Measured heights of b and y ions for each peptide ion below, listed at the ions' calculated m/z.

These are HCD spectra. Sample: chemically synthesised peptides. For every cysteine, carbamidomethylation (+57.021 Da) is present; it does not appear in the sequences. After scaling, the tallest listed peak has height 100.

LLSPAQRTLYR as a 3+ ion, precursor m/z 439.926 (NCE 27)
175.119 3 y1
227.175 12 b2
314.207 2 b3
338.182 1 y2
354.711 1 y5 2+
418.741 1 y6 2+
434.256 1 b8 2+
451.266 1 y3
454.259 3 y7 2+
502.785 27 y8 2+
546.301 100 y9 2+
552.314 1 y4
572.330 1 b10 2+
602.844 21 y10 2+
708.415 1 y5
907.511 1 y7

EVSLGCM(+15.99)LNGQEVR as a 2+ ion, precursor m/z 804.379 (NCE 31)
175.119 28 y1
229.118 21 b2
274.187 27 y2
316.150 28 b3
403.230 23 y3
481.740 3 y8 2+
531.289 9 y4
561.755 18 y9 2+
588.310 54 y5
590.266 12 y10 2+
646.286 2 b6
646.808 19 y11 2+
690.324 24 y12 2+
702.353 72 y6
815.437 43 y7
962.472 40 y8
1122.503 27 y9
1179.525 100 y10
1292.609 13 y11
1379.641 19 y12

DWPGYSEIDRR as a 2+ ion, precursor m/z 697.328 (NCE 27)
175.119 4 y1
302.114 3 b2
331.220 16 y2
498.249 2 y8 2+
546.775 29 y9 2+
559.331 1 y4
619.251 1 b5
639.815 100 y10 2+
775.406 1 y6
835.326 1 b7
938.469 1 y7
948.410 3 b8
995.490 1 y8
1063.437 2 b9
1092.543 2 y9
1219.538 1 b10